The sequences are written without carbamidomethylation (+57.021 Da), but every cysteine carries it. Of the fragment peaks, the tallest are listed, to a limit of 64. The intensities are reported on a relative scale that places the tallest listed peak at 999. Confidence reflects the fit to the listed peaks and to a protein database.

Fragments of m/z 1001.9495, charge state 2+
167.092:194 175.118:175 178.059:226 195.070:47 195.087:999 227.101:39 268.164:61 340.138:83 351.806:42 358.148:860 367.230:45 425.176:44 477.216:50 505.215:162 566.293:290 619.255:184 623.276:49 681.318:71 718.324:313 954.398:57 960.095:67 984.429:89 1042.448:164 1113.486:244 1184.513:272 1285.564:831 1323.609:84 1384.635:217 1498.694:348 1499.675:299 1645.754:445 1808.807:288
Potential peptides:
- GHYFNVTAGTME(me)DVYER (confidence 0.65)
Fragment matches:
175.118 → y(1)
566.293 → y(4)
681.318 → y(5)
1113.486 → y(9)
1184.513 → y(10)
1285.564 → y(11)
1384.635 → y(12)
1498.694 → y(13)
1645.754 → y(14)
1808.807 → y(15)
195.087 → b(2)
358.148 → b(3)
505.215 → b(4)
619.255 → b(5)
718.324 → b(6)
340.138 → b(3)-H2O
167.092 → a(2)

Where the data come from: Digestion: trypsin. The mass spectrometer used for acquisition was Q Exactive.